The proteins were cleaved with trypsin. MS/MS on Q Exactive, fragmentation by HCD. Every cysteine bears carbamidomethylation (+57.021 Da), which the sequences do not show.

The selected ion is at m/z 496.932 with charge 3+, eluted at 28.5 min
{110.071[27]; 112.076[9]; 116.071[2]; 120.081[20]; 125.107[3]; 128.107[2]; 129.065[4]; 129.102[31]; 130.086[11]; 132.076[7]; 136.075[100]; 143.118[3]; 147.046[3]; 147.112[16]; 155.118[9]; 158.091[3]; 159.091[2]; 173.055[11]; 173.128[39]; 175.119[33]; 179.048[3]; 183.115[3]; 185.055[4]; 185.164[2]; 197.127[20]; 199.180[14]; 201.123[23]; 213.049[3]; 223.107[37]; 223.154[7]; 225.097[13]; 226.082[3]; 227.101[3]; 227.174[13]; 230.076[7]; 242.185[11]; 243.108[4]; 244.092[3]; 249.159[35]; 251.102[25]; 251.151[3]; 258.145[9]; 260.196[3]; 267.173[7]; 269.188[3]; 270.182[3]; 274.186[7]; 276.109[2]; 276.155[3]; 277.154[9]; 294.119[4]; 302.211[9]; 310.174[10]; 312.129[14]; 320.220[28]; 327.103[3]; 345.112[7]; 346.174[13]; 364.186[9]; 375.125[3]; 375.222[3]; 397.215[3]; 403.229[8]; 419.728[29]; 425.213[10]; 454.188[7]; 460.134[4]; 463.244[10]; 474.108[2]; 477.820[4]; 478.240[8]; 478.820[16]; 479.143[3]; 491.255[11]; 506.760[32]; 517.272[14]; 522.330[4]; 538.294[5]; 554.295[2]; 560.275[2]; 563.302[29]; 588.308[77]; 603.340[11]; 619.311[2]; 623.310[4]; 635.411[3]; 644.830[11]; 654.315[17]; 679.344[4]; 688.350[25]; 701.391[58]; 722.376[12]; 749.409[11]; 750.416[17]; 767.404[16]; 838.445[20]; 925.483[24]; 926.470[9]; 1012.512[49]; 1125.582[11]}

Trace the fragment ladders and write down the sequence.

The precursor sits at m/z 496.932 with charge 3+, so the neutral mass is 1487.774 Da.

y ladder, starting at 19.018 for water plus a proton, read from the C-terminus:
y1 175.119: +156.101 = R
y3 403.229: +228.110 = a gap that fits D + L/I, or E + V, or M + P (order open)
y4 517.272: +114.043 = N
y5 588.308: +71.036 = A
y6 701.391: +113.083 = L/I
y7 838.445: +137.054 = H
y8 925.483: +87.038 = S
y9 1012.512: +87.029 = S
The whole peptide (MH+) lies 476.27 above the last y ion, matching unidentified residues

The b ladder begins at 1.007 (a proton) and is read from the N-terminus:
b2 201.123: +200.116 = a gap that fits L/I + S, or T + V (order open)
b3 364.186: +163.063 = Y

From b 364.186, y 1012.512 and the neutral mass: 113.09 = L/I

The steps fix [gap 200.116]YLSSHLAN[gap 228.110]R, where a mass stands for residues that they leave open. Mass does not tell L from I, so L stands for either.

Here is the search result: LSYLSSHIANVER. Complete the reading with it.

200.116 = LS (calculated 200.116)
228.110 = VE (calculated 228.111)
The whole peptide comes to 1487.773 Da, against 1487.774 measured.

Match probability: 0.99
Peak identities:
110.071  Imm-H
136.075  Imm-Y
158.091  y1-NH3
173.128  a2
175.119  y1
183.115  b2-H2O
201.123  b2
223.107  int(SY-CO)
223.154  int(HI-CO)
225.097  int(SH)
249.159  int(YL-CO)
251.102  int(SY)
251.151  int(HI)
277.154  int(YL)
294.119  int(SSH-H2O)
312.129  int(SSH)
346.174  b3-H2O
364.186  b3
403.229  y3
419.728  y7^2
425.213  int(LSSH)
463.244  y8^2
491.255  prec-NH3^3
506.760  y9^2
517.272  y4
554.295  y10-H2O^2
563.302  y10^2
588.308  y5
644.830  y11^2
679.344  y12-H2O^2
688.350  y12^2
701.391  y6
838.445  y7
925.483  y8
1012.512  y9